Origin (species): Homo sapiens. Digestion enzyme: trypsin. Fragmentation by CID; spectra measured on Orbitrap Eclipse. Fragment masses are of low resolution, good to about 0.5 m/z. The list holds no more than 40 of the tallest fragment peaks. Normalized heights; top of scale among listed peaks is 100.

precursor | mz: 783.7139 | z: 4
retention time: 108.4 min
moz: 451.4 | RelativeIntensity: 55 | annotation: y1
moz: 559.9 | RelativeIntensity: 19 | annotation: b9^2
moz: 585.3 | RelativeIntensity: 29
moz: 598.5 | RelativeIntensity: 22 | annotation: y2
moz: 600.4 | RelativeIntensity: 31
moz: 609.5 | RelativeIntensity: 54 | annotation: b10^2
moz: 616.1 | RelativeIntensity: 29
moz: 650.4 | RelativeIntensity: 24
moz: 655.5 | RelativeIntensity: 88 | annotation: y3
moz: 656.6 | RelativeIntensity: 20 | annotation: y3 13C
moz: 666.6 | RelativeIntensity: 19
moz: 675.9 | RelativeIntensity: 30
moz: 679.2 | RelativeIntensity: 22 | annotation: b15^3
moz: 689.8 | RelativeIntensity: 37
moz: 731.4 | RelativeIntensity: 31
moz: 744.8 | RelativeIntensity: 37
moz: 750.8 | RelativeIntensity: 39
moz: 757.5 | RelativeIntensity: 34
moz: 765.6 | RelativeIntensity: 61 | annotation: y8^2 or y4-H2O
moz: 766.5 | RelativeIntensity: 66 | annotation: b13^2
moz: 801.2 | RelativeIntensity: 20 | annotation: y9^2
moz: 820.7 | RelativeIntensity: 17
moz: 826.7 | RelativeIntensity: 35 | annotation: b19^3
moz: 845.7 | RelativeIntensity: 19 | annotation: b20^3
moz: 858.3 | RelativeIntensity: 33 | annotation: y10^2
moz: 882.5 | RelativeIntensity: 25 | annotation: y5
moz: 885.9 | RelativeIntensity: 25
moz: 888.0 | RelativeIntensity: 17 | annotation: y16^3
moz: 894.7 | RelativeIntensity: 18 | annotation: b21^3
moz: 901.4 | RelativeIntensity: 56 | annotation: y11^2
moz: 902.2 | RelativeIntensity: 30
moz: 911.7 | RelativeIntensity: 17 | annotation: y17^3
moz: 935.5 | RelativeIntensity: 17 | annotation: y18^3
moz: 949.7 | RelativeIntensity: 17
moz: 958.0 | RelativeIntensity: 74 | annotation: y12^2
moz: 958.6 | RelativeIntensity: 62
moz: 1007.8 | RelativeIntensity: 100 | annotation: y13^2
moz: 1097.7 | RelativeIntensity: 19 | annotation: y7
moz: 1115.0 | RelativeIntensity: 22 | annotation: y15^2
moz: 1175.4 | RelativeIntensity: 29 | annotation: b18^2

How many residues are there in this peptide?
Its length is 22 residues.

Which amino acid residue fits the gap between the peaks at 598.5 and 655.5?
The step is 57.0; glycine (G) has residue mass 57.0 and matches it.

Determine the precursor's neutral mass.
M = (m/z − 1.00728) × 4 = 3130.826 Da.

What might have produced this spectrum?
SIGAAAK(+304.21)SQVISNAK(+304.21)NTVQGFK(+304.21)
ID confidence: confident
Next best: n/a

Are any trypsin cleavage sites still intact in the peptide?
2 skipped, after K7 and K15.

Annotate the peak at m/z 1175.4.
m/z 1175.4 is identified as b18^2, representing the first 18 residues (SIGAAAKSQVISNAKNTV), charge 2+.